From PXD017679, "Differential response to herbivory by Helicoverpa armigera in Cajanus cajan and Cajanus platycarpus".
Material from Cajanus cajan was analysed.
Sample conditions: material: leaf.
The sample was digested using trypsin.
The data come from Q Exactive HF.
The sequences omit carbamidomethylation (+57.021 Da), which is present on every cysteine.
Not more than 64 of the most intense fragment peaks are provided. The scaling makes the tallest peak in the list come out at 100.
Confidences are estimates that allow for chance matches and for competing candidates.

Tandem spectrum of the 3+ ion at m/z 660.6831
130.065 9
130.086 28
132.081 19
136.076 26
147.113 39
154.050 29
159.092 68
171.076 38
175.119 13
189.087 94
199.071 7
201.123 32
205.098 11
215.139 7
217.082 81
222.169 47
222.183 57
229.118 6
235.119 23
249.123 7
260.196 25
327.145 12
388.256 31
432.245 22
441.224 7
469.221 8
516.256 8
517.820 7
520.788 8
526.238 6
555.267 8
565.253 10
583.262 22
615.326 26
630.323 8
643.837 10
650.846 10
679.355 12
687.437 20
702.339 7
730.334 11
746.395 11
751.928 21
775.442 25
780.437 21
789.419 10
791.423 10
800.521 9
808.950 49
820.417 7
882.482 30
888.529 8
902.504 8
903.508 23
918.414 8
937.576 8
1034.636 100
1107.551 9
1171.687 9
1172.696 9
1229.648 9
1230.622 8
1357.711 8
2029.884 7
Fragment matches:
147.113	y_1
260.196	y_2
388.256	y_4
687.437	y_7
800.521	y_8
937.576	y_9
1034.636	y_10
517.820	y_10²⁺
1171.687	y_11
751.928	y_14²⁺
780.437	y_15²⁺
808.950	y_16²⁺
882.482	y_17²⁺
217.082	b_2
130.086	y_1-NH3
199.071	b_2-H2O
189.087	a_2
201.123	internal TV
205.098	internal FG
215.139	internal IT
235.119	internal HP
469.221	internal PSFH
1172.696	y_11+i
Potential peptides:
1. SEFGGPSFHPHITVVGAIK | near certain, 99%
Modified residues: none | Formula: C92H138N24O25 | Precursor error: +0.5 ppm | Share of listed intensity explained: 50% | Cleavages seen: 12 of 18 | Order not fixed by the main ion series: S1-E2, P6-F8, T13-V15, G16-A17